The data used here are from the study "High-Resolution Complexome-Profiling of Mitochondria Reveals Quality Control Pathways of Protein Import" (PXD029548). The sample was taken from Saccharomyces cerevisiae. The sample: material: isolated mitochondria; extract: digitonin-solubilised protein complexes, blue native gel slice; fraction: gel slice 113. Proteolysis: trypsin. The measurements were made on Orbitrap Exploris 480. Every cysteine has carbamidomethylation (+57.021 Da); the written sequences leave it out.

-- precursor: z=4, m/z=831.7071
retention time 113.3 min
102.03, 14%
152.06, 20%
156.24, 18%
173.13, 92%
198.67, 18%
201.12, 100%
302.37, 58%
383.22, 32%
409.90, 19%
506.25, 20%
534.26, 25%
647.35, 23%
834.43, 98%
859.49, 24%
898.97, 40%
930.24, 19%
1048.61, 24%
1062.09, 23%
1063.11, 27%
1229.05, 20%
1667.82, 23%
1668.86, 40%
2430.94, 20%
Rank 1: SLLSVASDLMALTLLKPPAHYGADIVLGSSQR (prob. 60%)
Labelled peaks: 173.13 (a2); 201.12 (b2); 383.22 (b4-H2O); 534.26 (y5); 647.35 (y6); 834.43 (y16++); 859.49 (y8); 1062.09 (y20++); 1667.82 (y16)